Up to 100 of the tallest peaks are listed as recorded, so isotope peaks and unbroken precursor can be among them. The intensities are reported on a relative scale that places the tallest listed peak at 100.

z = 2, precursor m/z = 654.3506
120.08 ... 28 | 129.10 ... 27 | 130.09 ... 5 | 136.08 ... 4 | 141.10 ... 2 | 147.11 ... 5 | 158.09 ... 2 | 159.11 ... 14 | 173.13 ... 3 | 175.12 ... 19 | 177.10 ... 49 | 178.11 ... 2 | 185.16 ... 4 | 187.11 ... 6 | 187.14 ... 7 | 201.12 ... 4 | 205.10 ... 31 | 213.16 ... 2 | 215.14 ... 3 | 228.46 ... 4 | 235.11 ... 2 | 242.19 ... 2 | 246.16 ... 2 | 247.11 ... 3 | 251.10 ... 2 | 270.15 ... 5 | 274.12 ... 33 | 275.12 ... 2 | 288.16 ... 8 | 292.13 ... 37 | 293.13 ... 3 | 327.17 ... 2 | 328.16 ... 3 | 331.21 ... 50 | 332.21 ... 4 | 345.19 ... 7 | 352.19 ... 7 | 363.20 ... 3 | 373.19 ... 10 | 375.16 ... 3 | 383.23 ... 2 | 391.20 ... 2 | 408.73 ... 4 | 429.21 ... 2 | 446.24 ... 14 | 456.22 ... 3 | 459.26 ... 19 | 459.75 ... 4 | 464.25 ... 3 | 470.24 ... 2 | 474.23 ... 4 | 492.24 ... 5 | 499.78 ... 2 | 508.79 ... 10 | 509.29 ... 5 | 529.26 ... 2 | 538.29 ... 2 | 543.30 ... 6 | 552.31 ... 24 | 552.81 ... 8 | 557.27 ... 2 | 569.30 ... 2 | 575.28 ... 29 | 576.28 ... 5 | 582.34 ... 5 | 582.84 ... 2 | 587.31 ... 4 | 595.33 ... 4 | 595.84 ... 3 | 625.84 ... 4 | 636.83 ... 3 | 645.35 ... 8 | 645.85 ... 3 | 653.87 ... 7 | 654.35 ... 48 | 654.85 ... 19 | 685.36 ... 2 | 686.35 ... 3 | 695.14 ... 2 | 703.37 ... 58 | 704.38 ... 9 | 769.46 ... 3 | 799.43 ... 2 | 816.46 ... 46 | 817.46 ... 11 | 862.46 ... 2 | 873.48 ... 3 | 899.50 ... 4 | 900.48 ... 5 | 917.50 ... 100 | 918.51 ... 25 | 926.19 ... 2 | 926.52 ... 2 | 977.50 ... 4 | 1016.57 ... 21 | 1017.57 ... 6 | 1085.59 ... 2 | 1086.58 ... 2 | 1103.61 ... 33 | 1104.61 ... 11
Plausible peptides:
1. GFSVTLKEDGVR, probability 99%
Chemical formula: C57H94N16O19 | Monoisotopic mass: 1306.6881 Da | Mass error: -1.1 ppm | Cleavages seen: 10 of 11 | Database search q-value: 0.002 | Species: Homo sapiens | Measured neutral mass: 1306.687 Da | Termini: one end was not made by the enzyme | Stretches of unproven order: G10-V11
Annotation: y1 (175.12); y3 (331.21); y4 (446.24); y5 (575.28); y6 (703.37); y6++ (352.19); y7 (816.46); y7++ (408.73); y8 (917.50); y8++ (459.26); y9 (1016.57); y9++ (508.79); y10 (1103.61); y10++ (552.31); y11++ (625.84); b2 (205.10); b3 (292.13); b4 (391.20); b5 (492.24); b8 (862.46); b9 (977.50); y1-NH3 (158.09); y4-NH3 (429.21); y5-H2O (557.27); y6-H2O (685.36); y6-NH3 (686.35); y7-NH3 (799.43); y8-H2O (899.50); y8-NH3 (900.48); y9-H2O++ (499.78); y10-H2O (1085.59); y10-NH3 (1086.58); y10-H2O++ (543.30); b3-H2O (274.12); b4-H2O (373.19); b5-H2O (474.23); a2 (177.10); a4 (363.20); a5 (464.25); p-H2O++ (645.35); p++ (654.35); int. SV-CO (159.11); int. VT-CO (173.13); int. SV (187.11); int. TL-CO (187.14); int. VT (201.12); int. TL (215.14); int. FS (235.11); int. LK (242.19); int. SVT-H2O (270.15); int. SVT (288.16); F immonium (120.08); a2 isotope (178.11); b3-H2O isotope (275.12); b3 isotope (293.13); y3 isotope (332.21); y8++ isotope (459.75); y9++ isotope (509.29); y10++ isotope (552.81); y5 isotope (576.28); p-H2O++ isotope (645.85); p++ isotope (654.85); y6 isotope (704.38); y7 isotope (817.46); y8 isotope (918.51); y9 isotope (1017.57); y10 isotope (1104.61)

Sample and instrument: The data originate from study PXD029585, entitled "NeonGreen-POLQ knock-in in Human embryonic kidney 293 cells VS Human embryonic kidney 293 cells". Sample source (organism): Homo sapiens. Recorded for this sample: strain: HEK-293T; material: nuclear extract; extract: mNeonGreen-Trap immunoprecipitation. The proteins underwent trypsin digestion. Note that the data were acquired on Orbitrap Exploris 480 with HCD fragmentation.